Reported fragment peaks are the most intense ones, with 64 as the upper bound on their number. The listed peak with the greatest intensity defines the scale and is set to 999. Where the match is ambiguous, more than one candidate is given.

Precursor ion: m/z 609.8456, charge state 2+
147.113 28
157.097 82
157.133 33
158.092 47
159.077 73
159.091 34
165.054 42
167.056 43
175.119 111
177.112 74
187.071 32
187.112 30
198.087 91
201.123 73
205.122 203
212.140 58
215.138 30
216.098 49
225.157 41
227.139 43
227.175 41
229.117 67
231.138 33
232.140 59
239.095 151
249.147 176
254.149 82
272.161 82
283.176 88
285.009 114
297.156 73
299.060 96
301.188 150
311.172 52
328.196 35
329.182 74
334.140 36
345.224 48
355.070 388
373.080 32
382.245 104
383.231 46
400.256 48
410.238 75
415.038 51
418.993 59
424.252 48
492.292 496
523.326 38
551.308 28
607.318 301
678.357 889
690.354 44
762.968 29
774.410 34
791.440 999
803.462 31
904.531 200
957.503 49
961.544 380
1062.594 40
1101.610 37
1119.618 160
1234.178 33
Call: VGTGLLADFLGR
Posterior probability: 99%
Modified residues: none
Molecular formula: C55H91N15O16
Calculated mass: 1217.6768 Da
Mass error: -0.1 ppm
Matched intensity: 64%
Bonds covered: 11 of 11
Order not fixed by the main ion series: none
Marked peaks: b2 = 157.10, y1-NH3 = 158.09, internal-GT = 159.08, y1 = 175.12, internal-AD = 187.07, internal-GTG-H2O = 198.09, internal-GTG = 216.10, internal-LL = 227.18, y2 = 232.14, internal-TGL-H2O = 254.15, internal-TGL = 272.16, b4-H2O = 297.16, y3-NH3 = 328.20, internal-GTGL = 329.18, internal-ADF = 334.14, y3 = 345.22, b5-H2O = 410.24, y4 = 492.29, b6-H2O = 523.33, y11-H2O++ = 551.31, y5 = 607.32, y6 = 678.36, y7-NH3 = 774.41, y7 = 791.44, y8 = 904.53, y9 = 961.54, y10 = 1062.59, y11-H2O = 1101.61, y11 = 1119.62

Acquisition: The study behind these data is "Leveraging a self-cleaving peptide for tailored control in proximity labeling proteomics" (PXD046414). Sample source (organism): Homo sapiens. The sample: material: cells; extract: streptavidin pull-down of biotinylated proteins. The digesting enzyme was trypsin. Spectra were acquired on Q Exactive HF. Processing: isotope clusters collapsed and converted to charge 1; other peaks left as measured.